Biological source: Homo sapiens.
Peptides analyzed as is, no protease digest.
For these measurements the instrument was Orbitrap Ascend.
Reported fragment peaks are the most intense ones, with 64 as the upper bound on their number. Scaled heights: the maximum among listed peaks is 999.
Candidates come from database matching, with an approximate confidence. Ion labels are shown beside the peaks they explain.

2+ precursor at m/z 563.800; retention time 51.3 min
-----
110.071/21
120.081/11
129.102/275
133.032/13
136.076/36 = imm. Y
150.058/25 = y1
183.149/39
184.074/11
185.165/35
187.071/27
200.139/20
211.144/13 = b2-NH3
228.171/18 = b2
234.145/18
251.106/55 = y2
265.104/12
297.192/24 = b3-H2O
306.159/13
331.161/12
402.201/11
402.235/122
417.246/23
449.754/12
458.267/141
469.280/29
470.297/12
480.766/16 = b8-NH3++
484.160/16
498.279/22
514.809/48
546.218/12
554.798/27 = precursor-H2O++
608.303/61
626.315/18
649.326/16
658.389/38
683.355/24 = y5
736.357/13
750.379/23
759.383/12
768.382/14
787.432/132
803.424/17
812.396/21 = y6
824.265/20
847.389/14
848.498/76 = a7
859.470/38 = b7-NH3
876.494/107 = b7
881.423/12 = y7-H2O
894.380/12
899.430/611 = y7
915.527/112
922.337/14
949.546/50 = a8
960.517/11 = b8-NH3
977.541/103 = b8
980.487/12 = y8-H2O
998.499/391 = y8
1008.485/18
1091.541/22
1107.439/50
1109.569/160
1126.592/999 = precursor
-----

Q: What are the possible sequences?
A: {"KVSERYLTM": "99%"}

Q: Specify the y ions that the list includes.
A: y1, y2, y5, y6, y7 and y8.

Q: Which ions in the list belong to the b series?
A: b2, b7 and b8.

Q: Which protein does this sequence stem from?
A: Branched-chain-amino-acid aminotransferase, cytosolic (BCAT1, P54687), residues 305 to 313.